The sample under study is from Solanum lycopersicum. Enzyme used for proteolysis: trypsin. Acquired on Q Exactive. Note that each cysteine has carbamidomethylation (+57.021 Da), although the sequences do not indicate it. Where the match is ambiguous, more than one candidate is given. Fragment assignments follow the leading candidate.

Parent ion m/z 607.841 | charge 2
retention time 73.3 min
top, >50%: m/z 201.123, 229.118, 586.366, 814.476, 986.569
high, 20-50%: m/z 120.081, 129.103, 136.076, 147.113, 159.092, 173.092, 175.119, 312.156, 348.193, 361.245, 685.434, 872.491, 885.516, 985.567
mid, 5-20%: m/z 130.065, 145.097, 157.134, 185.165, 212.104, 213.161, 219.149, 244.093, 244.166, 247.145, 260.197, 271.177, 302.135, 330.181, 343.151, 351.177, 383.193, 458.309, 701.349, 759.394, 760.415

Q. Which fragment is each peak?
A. internal TA-CO at 145.097, internal TA at 173.092, y1 at 175.119, internal VL-CO at 185.165, a2 at 201.123, internal VL at 213.161, b2 at 229.118, y2-NH3 at 271.177, internal TAE at 302.135, b3-H2O at 312.156, b4-H2O at 383.193, y4 at 458.309, y6 at 586.366, y7 at 685.434, y8 at 814.476, y9 at 885.516, y10 at 986.569

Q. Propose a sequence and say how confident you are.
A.
1) DITAEVGAAVLR (99%)